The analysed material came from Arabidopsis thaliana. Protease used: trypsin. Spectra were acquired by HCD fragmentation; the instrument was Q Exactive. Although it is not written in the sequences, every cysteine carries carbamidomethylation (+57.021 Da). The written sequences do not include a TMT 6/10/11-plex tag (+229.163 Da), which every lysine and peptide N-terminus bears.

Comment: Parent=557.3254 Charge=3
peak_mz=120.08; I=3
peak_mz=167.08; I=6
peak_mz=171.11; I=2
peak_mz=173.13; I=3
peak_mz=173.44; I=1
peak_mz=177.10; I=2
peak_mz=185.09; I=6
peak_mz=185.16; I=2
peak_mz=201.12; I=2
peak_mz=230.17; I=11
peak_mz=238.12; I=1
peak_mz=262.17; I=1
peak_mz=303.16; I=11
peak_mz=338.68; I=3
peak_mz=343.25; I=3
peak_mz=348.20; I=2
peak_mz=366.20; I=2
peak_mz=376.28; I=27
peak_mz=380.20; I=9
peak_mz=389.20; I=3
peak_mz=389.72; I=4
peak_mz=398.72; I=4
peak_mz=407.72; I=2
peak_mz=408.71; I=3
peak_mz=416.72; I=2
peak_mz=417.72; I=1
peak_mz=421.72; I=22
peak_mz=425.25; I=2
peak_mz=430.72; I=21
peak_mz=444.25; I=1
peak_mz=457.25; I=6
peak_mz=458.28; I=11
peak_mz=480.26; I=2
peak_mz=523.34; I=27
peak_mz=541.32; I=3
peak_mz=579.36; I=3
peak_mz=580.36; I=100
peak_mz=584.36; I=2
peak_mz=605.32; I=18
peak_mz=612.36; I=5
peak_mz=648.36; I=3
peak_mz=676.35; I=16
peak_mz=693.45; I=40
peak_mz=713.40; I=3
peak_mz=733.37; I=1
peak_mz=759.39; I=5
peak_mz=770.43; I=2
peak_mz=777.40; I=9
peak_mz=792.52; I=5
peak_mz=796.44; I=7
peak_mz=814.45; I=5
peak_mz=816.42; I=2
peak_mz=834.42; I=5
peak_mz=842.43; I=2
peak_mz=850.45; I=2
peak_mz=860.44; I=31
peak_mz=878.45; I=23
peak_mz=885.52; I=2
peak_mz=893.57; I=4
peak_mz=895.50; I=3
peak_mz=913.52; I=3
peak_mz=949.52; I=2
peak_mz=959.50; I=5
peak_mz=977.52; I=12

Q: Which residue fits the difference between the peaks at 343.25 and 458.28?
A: Here the gap is 115.03, a match for aspartate (D) with its residue mass of 115.03.

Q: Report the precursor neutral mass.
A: Mass (neutral) 1668.954 Da, computed as (m/z − 1.00728) × 3.

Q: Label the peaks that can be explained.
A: 376.28 -> y1; 523.34 -> y2; 262.17 -> y2^2; 580.36 -> y3; 693.45 -> y4; 792.52 -> y5; 893.57 -> y6; 343.25 -> b1; 458.28 -> b2; 605.32 -> b3; 676.35 -> b4; 777.40 -> b5; 878.45 -> b6; 977.52 -> b7; 541.32 -> b3-64; 612.36 -> b4-64; 713.40 -> b5-64; 759.39 -> b5-18; 814.45 -> b6-64; 860.44 -> b6-18; 913.52 -> b7-64; 959.50 -> b7-18; 648.36 -> a4; 850.45 -> a6; 949.52 -> a7; 171.11 -> LG internal; 173.13 -> TV-28 internal; 201.12 -> TV internal; 120.08 -> imm F; 230.17 -> tag ion

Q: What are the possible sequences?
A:
- IDM(+15.99)ATTVLGFK 99%

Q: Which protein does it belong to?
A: Glycolate oxidase 2 (GLO2, Q9LRS0), residues 58 to 68 (shared; other genes: 3).

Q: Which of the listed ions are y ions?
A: y1, y2, y3, y4, y5 and y6.

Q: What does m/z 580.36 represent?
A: At m/z 580.36: y3, corresponding to the last 3 residues (GFK), charge 1+.

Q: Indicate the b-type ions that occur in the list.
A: b1, b2, b3, b4, b5, b6 and b7.